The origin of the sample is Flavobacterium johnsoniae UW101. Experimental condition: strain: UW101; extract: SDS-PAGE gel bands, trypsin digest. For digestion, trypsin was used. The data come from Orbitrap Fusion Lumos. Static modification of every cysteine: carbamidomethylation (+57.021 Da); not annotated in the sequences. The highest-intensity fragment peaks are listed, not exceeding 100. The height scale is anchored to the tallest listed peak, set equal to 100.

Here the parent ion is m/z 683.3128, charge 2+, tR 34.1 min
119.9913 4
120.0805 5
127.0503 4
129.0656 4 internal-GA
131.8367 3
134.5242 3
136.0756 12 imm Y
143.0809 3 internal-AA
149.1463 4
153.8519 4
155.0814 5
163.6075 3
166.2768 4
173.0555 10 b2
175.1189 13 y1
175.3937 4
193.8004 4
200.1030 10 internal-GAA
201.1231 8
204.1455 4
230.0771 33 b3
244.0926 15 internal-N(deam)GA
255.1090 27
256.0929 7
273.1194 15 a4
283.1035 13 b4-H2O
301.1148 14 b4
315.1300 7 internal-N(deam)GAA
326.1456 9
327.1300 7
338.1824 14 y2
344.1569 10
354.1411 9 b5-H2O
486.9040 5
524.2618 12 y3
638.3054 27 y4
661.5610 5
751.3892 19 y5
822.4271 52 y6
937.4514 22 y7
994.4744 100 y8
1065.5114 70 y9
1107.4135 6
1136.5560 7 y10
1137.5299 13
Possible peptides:
#1 GN(deam)GAAGDALNWYR	98%
Mods: deamidation on N2
Calculated monoisotopic mass: 1364.6109 Da
Backbone bonds with an ion: 11 of 12
Source protein: Conserved repeat domain protein (Fjoh_3952, A5FCV7)
Residues the ladder does not order: G1-N2